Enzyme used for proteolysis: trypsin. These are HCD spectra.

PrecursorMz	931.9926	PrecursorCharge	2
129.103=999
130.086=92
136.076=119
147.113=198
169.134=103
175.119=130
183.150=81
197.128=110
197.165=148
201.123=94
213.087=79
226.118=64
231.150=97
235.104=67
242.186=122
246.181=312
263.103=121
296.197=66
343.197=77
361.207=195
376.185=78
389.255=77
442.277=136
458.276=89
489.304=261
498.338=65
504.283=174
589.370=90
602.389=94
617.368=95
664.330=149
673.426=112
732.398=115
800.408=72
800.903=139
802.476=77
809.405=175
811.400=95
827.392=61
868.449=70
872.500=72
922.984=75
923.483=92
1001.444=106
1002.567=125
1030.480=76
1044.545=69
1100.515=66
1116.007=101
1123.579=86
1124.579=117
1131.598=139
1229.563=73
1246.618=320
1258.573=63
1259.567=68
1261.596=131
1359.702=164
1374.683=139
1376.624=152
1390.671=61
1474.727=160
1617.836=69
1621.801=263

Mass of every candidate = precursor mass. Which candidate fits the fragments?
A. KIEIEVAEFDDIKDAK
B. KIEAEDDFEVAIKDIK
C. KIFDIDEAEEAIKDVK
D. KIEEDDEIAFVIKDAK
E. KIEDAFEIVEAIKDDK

C, sequence KIFDIDEAEEAIKDVK. Matched b and y ions by option: 4 for A, 5 for B, 20 for C, 5 for D and 4 for E.

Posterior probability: 99%
Peak assignments:
147.113  y1
246.181  y2
361.207  y3
489.304  y4
602.389  y5
673.426  y6
1131.598  y10
1246.618  y11
1359.702  y12
1474.727  y13
1621.801  y14
811.400  y14++
242.186  b2
389.255  b3
504.283  b4
617.368  b5
732.398  b6
1261.596  b11
1374.683  b12
809.405  b14++
129.103  y1-H2O
130.086  y1-NH3
343.197  y3-H2O
589.370  a5
922.984  prec-H2O++
923.483  prec-NH3++
263.103  int(FD)
376.185  int(IFD)